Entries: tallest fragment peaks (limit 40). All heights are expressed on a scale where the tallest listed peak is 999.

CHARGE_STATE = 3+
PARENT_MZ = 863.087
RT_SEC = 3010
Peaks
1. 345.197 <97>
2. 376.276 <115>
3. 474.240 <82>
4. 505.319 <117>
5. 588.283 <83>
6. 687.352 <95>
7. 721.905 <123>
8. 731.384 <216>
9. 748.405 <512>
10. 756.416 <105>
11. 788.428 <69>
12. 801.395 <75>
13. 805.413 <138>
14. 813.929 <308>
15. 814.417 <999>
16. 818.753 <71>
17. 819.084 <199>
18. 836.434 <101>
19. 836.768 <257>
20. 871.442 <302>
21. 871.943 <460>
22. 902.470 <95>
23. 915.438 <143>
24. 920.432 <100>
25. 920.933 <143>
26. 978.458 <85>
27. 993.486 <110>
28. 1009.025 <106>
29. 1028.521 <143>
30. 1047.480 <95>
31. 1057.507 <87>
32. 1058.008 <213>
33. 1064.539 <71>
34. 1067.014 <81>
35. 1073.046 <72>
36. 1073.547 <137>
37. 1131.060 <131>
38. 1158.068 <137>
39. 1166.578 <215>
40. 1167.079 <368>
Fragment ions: b1 = 345.197; y1 = 376.276; b2 = 474.240; y2 = 505.319; b3 = 588.283; b4 = 687.352; b9^2+ = 721.905; y4-NH3 = 731.384; y4 = 748.405; b10-H3PO4^2+ = 756.416; b5 = 801.395; b11-H3PO4^2+ = 813.929; b12-H3PO4^2+ = 871.442; b12-H3PO4^2+ isotope = 871.943; b6 = 915.438; b12^2+ = 920.432; b12^2+ isotope = 920.933; y6 = 978.458; b7 = 1028.521; y7-H3PO4 = 1047.480; y14^2+ = 1057.507; y14^2+ isotope = 1058.008; y15-H3PO4^2+ = 1073.046; y15-H3PO4^2+ isotope = 1073.547
Top candidate: [+229.1629]-DENVNNIGK[+229.1629]S[+79.9663]DDNEEK[+229.1629]
Estimated confidence: 99%
Modified residues: a TMT 6/10/11-plex tag on the N-terminus, a TMT 6/10/11-plex tag on K9, phosphorylation on S10 and a TMT 6/10/11-plex tag on K16 | Matched intensity: 55% | Backbone bonds with an ion: 12 of 15 | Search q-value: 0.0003 | Protein match: peptidylprolyl isomerase (PF3D7_0812500, Q8IAW1) | Measured neutral mass: 2586.239 Da | Order taken from the database: G8-K9, N13-E14

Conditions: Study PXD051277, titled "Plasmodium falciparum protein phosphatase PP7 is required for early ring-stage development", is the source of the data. The biological source of the sample is Plasmodium falciparum 3D7. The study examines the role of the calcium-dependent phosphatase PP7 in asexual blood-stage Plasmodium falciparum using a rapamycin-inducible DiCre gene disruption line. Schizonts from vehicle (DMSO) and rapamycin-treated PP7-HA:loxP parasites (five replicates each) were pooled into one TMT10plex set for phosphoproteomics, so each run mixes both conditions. The sample: strain: 3D7 DiCre PP7-HA:loxP; material: schizonts (saponin-lysed parasite pellet); medium: RPMI 1640 with Albumax II in human erythrocytes; extract: SMOAC phosphopeptide enrichment, basic reversed-phase fractionation; tmt channels: vehicle (DMSO) vs rapamycin-induced PP7 disruption, 5 each; fraction: fraction 4. The protease used was trypsin. Measured on Orbitrap Eclipse (CID).